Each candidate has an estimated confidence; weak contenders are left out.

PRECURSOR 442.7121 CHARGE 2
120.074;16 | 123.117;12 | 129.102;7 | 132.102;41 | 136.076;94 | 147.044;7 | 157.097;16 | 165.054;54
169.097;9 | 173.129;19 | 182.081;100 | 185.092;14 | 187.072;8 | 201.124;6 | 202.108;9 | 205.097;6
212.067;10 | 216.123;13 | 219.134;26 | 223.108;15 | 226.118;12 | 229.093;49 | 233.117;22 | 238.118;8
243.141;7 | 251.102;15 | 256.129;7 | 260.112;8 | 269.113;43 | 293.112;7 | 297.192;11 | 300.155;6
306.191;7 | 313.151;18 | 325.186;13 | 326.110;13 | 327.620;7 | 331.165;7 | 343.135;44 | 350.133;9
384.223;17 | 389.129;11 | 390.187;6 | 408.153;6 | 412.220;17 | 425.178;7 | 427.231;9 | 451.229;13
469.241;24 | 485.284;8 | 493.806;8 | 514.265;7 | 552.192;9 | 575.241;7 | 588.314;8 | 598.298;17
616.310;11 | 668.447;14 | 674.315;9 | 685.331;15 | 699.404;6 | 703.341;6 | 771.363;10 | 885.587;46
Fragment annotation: 136.08 (Y immonium); 157.10 (a2); 182.08 (y1); 185.09 (b2); 226.12 (internal PAG); 238.12 (b3-H2O); 251.10 (y2-H2O); 256.13 (b3); 269.11 (y2); 313.15 (b4); 325.19 (internal PAGV); 384.22 (a5); 412.22 (b5); 451.23 (b6-H2O); 469.24 (b6); 588.31 (a7); 598.30 (b7-H2O); 616.31 (b7); 685.33 (b8-H2O); 703.34 (b8)
Possible peptides: {"SPAGVGFSY": 0.99}
Modifications: none; Chemical formula: C41H57N9O13; Calculated monoisotopic mass: 883.4076 Da; Precursor mass error: +2.3 ppm; Bond coverage: 7 of 8; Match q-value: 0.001; Observed mass: 883.410 Da

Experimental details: The sample was taken from Homo sapiens. Recorded for this sample: strain: C1R.B*35:01; material: B-lymphoblastoid cells; genotype: transfected with HLA-B*35:01; treatment: uninfected; extract: HLA class I peptides immunopurified with W6/32 antibody; fraction: pool 6. The spectra come from peptides that were not subjected to protease digestion. Run on Q Exactive.